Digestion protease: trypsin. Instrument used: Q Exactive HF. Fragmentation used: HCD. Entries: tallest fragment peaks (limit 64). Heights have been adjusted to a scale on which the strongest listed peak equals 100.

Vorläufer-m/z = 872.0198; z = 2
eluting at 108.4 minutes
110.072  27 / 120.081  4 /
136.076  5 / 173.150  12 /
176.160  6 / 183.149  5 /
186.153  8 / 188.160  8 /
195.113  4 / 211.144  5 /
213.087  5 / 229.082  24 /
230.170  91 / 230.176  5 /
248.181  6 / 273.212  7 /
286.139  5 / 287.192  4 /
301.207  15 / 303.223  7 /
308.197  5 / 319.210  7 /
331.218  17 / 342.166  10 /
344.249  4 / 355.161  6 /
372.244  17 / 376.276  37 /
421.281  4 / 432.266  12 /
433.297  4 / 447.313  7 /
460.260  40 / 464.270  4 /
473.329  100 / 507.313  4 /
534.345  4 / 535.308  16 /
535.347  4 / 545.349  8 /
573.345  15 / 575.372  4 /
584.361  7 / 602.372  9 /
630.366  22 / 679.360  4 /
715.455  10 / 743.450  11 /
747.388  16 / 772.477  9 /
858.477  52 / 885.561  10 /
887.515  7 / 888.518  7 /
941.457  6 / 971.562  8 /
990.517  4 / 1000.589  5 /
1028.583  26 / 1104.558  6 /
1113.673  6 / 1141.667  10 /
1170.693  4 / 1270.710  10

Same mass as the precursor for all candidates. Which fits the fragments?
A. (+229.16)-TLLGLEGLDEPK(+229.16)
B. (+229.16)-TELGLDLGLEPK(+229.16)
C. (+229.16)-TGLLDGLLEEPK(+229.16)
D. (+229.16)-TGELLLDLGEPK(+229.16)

The peptide is (+229.16)-TELGLDLGLEPK(+229.16) (B). The b and y ions that match come to 7 for A, 19 for B, 6 for C and 13 for D.

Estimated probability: 99%
Annotation: {"cleaved tag": 230.170, "GLD internal": 286.139, "a(1)": 303.223, "b(1)": 331.218, "y(1)": 376.276, "a(2)": 432.266, "b(2)": 460.260, "y(2)": 473.329, "a(3)": 545.349, "b(3)": 573.345, "y(3)-H2O": 584.361, "y(3)": 602.372, "b(4)": 630.366, "y(4)": 715.455, "b(5)": 743.450, "y(5)": 772.477, "b(6)": 858.477, "y(6)": 885.561, "b(7)": 971.562, "y(7)": 1000.589, "b(8)": 1028.583, "y(8)": 1113.673, "b(9)": 1141.667, "y(9)": 1170.693, "b(10)": 1270.710}
Probable co-eluting peptide: (+229.16)-AAYPDLENPPLLVTPSQQAK(+229.16) (3+), giving b(2) 372.244, y(2) 447.313, b(3) 535.308, y(3) 575.372, b(5) 747.388, y(6) 887.515